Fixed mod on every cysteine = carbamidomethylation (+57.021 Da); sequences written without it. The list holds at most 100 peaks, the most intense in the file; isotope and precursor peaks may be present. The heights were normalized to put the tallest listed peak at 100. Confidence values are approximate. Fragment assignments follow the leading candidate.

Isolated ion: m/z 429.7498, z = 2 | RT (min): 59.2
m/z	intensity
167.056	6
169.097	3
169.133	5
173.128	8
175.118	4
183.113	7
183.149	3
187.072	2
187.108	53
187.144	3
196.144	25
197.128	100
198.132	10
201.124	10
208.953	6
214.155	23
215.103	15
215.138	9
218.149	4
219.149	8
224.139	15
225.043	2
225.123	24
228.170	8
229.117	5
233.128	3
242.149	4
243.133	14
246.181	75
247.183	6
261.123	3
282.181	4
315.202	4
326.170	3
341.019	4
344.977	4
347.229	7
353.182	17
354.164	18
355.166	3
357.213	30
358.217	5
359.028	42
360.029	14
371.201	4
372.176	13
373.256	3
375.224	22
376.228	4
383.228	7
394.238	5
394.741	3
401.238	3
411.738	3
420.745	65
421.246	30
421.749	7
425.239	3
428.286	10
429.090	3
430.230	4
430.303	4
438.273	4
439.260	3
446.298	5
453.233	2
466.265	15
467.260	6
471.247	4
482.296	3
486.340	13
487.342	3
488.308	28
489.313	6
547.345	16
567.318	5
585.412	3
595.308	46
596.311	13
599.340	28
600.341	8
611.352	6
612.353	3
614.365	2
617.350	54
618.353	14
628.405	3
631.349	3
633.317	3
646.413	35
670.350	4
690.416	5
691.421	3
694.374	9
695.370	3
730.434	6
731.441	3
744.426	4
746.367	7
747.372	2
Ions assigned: 201.124 (int. EV-CO) | 214.155 (a2) | 215.138 (int. IE-CO) | 224.139 (b2-H2O) | 225.123 (b2-NH3) | 228.170 (y2-H2O) | 229.117 (int. EV) | 242.149 (b2) | 243.133 (int. IE) | 246.181 (y2) | 247.183 (y2 M+1) | 353.182 (b3-H2O) | 354.164 (b3-NH3) | 355.166 (b3-NH3 M+1) | 357.213 (y3-H2O) | 358.217 (y3-H2O M+1) | 372.176 (int. EIE) | 375.224 (y3) | 376.228 (y3 M+1) | 420.745 (p-H2O(2+)) | 421.246 (p-H2O(2+) M+1) | 421.749 (p-H2O(2+) M+2) | 466.265 (b4-H2O) | 471.247 (int. EIEV) | 488.308 (y4) | 489.313 (y4 M+1) | 595.308 (b5-H2O) | 596.311 (b5-H2O M+1) | 599.340 (y5-H2O) | 600.341 (y5-H2O M+1) | 617.350 (y5) | 618.353 (y5 M+1) | 694.374 (b6-H2O) | 730.434 (y6) | 731.441 (y6 M+1)
Sequence: QIEIEVK (0.99)
Mass error: -0.9 ppm
Share of listed intensity explained: 54%
Bonds covered: 5 of 6
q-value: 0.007
Source protein: ATP synthase subunit delta (atpH, O67527)

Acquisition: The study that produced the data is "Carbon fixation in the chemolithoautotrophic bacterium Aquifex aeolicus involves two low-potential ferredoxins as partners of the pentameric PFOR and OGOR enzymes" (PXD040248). The sample was taken from Aquifex aeolicus. Experimental condition: strain: VF5; material: cells; medium: SME mineral medium with thiosulfate under H2/CO2; time: late exponential phase; extract: total protein extract (5% SDS), S-Trap digestion. The proteins underwent trypsin digestion. Instrument and fragmentation method: Q Exactive, HCD.